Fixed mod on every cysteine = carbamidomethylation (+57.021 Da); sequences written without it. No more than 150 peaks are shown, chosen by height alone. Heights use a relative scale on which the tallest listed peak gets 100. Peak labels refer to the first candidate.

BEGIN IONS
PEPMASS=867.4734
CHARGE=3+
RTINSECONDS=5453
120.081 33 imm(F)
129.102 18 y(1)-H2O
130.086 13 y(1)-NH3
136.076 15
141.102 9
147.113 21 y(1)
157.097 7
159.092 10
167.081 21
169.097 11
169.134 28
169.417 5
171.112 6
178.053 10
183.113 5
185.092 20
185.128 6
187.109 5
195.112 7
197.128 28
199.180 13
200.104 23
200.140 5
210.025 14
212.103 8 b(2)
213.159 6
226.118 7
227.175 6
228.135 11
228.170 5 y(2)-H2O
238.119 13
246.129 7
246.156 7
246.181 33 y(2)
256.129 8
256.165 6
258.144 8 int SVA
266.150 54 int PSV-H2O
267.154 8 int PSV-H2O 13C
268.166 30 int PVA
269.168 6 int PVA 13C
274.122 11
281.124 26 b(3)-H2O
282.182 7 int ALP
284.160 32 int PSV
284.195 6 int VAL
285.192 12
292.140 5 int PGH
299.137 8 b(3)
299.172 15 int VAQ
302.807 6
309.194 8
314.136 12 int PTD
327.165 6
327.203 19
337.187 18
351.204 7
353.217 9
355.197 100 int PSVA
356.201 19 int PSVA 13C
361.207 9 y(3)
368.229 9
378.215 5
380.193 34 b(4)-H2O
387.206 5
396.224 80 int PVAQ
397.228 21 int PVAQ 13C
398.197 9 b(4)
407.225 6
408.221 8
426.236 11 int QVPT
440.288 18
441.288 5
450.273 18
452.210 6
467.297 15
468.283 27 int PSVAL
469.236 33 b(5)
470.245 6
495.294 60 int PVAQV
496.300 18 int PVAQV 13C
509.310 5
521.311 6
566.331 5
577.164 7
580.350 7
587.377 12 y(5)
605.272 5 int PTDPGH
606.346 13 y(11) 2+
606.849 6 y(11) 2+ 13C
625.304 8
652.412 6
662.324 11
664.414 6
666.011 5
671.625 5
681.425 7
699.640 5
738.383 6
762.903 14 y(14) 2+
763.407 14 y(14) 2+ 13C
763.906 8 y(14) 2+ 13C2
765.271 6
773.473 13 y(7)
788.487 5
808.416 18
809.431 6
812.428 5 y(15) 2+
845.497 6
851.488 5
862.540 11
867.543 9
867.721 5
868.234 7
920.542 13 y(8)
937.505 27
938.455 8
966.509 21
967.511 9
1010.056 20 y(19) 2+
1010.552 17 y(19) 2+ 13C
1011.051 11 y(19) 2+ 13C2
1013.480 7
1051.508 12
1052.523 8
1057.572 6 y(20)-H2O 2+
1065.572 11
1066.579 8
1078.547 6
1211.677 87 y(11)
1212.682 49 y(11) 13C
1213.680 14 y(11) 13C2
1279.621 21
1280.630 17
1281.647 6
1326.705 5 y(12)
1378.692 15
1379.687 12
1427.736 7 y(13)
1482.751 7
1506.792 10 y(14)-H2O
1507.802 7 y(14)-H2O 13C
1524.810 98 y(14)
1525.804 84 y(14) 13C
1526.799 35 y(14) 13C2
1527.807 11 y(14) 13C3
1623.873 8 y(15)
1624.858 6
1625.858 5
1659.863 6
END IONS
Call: [Carbamyl]-APSVALPVAQVPTDPGHFSVLLDVK, probability 0.60
Observed mass: 2599.398 Da

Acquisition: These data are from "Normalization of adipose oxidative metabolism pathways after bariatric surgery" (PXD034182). The sample derives from Homo sapiens. Sample details: material: subcutaneous abdominal adipose tissue; clinical group: morbid obesity; time: baseline (at surgery). The digestion used trypsin. Mass spectrometer: Q Exactive HF. Fragmentation method: HCD.